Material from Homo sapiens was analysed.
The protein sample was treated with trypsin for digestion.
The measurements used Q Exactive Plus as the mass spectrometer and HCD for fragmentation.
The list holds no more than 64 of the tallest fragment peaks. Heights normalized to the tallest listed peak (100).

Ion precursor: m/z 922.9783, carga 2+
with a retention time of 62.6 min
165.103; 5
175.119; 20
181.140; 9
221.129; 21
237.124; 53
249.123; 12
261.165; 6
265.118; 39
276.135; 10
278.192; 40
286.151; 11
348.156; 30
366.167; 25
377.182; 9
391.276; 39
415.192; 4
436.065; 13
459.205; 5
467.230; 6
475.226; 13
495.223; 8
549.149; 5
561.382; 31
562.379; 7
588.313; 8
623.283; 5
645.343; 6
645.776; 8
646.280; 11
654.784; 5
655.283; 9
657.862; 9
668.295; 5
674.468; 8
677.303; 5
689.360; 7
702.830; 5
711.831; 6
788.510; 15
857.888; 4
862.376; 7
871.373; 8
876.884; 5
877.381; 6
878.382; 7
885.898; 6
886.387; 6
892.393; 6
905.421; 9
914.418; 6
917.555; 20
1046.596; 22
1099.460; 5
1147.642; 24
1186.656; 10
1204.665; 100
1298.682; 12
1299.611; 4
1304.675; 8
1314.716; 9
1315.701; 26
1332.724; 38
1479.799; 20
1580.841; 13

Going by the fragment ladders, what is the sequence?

For the precursor at m/z 922.9783 in charge state 2+, the neutral mass is 1843.942 Da.

y ladder (C-terminus first), start = water + proton (19.018):
y1 181.140: +162.122 = R(+6.02)
y2 278.192: +97.052 = P
y3 391.276: +113.084 = L/I
y5 561.382: +170.106 = a gap that could be A + V, or G + L/I
y6 674.468: +113.086 = L/I
y7 788.510: +114.042 = N
y8 917.555: +129.045 = E
y9 1046.596: +129.041 = E
y10 1147.642: +101.046 = T
y11 1204.665: +57.023 = G
y12 1332.724: +128.059 = Q
y13 1479.799: +147.075 = F
y14 1580.841: +101.042 = T
From the final y ion to the full peptide (MH+): 264.11 = a gap that could be T + Y

b fragments, read from the N-terminus, starting with one proton (1.007):
b2 265.118: +264.111 = a gap that could be T + Y
b3 366.167: +101.049 = T

The steps fix <gap 264.111>TFQGTEENL<gap 170.106>LPR(+6.02), where a mass stands for residues that they leave open. Each L may be isoleucine.

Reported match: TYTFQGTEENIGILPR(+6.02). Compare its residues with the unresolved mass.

- TY: calculated 264.111, observed 264.111
- GI: calculated 170.106, observed 170.106
Its calculated mass is 1843.941 Da, and the precursor gives 1843.942.

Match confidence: very strong
Annotation: 181.140: y1 | 278.192: y2 | 391.276: y3 | 561.382: y5 | 674.468: y6 | 788.510: y7 | 917.555: y8 | 1046.596: y9 | 1147.642: y10 | 1204.665: y11 | 1332.724: y12 | 1479.799: y13 | 1580.841: y14 | 265.118: b2 | 366.167: b3 | 261.165: y2-NH3 | 1186.656: y11-H2O | 1314.716: y12-H2O | 1315.701: y12-NH3 | 657.862: y12-H2O++ | 348.156: b3-H2O | 495.223: b4-H2O | 623.283: b5-H2O | 237.124: a2 | 221.129: internal TF-CO | 249.123: internal TF | 276.135: internal FQ | 377.182: internal TFQ